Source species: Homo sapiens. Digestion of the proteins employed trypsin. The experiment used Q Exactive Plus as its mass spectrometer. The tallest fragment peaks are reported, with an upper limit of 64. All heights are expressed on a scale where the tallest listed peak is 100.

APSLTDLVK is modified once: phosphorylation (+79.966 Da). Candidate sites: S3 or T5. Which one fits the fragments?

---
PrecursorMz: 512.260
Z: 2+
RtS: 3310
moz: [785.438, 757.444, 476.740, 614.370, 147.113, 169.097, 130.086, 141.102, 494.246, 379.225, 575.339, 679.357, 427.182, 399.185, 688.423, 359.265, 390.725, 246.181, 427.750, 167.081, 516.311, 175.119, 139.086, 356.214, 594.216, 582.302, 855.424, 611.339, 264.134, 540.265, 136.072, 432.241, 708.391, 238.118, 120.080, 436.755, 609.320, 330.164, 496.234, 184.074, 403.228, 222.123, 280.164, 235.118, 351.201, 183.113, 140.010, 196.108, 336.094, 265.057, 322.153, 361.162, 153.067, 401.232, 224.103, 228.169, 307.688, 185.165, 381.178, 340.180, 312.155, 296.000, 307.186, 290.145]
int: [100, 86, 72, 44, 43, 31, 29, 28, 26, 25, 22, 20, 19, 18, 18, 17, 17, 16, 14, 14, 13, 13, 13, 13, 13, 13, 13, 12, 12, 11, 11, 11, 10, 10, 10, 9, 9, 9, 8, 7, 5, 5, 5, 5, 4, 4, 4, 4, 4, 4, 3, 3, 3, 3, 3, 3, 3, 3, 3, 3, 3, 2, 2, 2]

The signal assigned to b3 at 336.094, y5 at 575.339 and y6 at 688.423 is compatible with S3 and not with T5. The position is S3, as in APS[Phospho]LTDLVK.

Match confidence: confident, 99%
Labelled peaks: 130.086 is y1-NH3, 141.102 is a2, 147.113 is y1, 169.097 is b2, 228.169 is y2-H2O, 238.118 is b3-H3PO4, 246.181 is y2, 265.057 is PS[Phospho] internal, 312.155 is LTD-H2O internal, 330.164 is LTD internal, 336.094 is b3, 351.201 is b4-H3PO4, 359.265 is y3, 379.225 is y7-H3PO4++, 427.750 is y8-H3PO4++, 476.740 is y8++, 575.339 is y5, 594.216 is PS[Phospho]LTD internal, 688.423 is y6, 757.444 is y7-H3PO4, 855.424 is y7